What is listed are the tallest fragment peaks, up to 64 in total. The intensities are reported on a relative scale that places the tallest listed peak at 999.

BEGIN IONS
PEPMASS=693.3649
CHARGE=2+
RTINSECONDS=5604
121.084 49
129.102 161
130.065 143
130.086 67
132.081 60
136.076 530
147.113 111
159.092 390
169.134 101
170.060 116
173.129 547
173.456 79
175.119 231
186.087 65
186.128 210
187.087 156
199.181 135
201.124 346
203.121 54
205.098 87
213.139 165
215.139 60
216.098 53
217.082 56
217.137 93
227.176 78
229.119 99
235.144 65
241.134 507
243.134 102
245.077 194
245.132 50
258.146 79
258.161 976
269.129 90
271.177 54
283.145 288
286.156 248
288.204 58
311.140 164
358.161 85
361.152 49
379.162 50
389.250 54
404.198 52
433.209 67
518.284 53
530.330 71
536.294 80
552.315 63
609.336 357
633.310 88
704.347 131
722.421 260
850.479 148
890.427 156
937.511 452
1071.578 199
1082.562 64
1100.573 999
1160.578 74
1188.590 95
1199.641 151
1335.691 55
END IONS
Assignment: WVYSQLGYTLR
Confidence: very strong
Chemical formula: C66H96N16O17; Calculated monoisotopic mass: 1384.7139 Da; Intensity explained: 48%; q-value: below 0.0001; Taxon: Fusobacterium nucleatum
Fragment assignments: Y immonium at 136.076, W immonium at 159.092, y1 at 175.119, int TL at 215.139, int SQ at 216.098, a2 at 258.161, y2-NH3 at 271.177, b2 at 286.156, y2 at 288.204, int YSQ-H2O at 361.152, int YSQ at 379.162, y3 at 389.250, y4 at 552.315, y5 at 609.336, y6 at 722.421, y7 at 850.479, y8 at 937.511, y9-H2O at 1082.562, y9 at 1100.573, y10 at 1199.641

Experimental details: The analysed material came from Fusobacterium nucleatum subsp. nucleatum ATCC 23726. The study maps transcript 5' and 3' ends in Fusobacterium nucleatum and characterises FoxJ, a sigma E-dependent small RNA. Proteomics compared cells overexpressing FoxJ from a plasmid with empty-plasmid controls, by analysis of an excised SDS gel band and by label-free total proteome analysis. Sample conditions: strain: ATCC 23726; material: cells; genome: NZ_CP028109.1. The proteins had been digested by trypsin. Mass spectrometer: Orbitrap Fusion. Fragmentation method: HCD.